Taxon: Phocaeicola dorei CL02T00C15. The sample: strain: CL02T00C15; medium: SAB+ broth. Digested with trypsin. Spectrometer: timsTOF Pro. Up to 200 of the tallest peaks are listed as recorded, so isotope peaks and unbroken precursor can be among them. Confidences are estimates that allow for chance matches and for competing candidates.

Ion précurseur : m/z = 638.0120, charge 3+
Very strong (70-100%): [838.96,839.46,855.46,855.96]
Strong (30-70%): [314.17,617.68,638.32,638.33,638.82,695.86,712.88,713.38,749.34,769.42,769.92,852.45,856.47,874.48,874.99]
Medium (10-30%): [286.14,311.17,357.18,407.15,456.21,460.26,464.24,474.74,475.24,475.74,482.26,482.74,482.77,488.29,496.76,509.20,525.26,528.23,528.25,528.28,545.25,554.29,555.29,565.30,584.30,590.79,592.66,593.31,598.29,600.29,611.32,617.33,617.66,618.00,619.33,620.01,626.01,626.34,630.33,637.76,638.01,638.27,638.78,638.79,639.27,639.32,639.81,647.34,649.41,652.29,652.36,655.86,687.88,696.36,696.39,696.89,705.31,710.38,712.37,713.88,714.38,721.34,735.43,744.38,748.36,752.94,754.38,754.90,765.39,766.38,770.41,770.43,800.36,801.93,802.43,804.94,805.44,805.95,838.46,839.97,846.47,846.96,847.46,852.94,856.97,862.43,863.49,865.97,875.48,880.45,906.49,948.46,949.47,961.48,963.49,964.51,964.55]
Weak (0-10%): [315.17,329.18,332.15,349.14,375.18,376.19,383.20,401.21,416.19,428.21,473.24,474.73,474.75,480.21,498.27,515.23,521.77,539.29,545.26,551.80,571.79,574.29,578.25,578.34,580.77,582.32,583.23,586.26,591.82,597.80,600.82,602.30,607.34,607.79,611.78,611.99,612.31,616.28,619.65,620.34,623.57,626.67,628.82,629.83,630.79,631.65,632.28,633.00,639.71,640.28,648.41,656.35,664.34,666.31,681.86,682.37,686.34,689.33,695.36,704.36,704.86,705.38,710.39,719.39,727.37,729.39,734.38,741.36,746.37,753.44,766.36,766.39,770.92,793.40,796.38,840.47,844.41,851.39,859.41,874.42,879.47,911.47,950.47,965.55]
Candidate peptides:
- TTTAINQAFTQSPYLKK, probability 0.99
Modifications: none
Molecular formula: C86H138N22O27
Theoretical neutral mass: 1911.0102 Da
Intensity explained: 22%
Cleavages seen: 10 of 16
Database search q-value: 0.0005
Residues the ladder does not order: A8-F9, P13-K17
Peak assignments:
ion	m/z
b3-H2O	286.14
b4-H2O	357.18
b4	375.18
y8^2	482.77
b6-H2O	584.30
y10^2	591.82
parent^3	638.01
y11-NH3^2	647.34
y5	648.41
y11^2	655.86
y12-NH3^2	704.36
y12-NH3^2+i	704.86
b7-H2O	712.37
y12^2	712.88
y12^2+i	713.38
y12^2+2i	713.88
y12^2+3i	714.38
y6	735.43
y13^2	769.42
y13^2+i	769.92
y14^2	804.94
y7-NH3	846.47
y15-NH3^2	846.96
y15-NH3^2+i	847.46
y15^2	855.46
y15^2+i	855.96
y7	863.49
b9	948.46
b9+i	949.47
b9+2i	950.47
y8	964.55
y8+i	965.55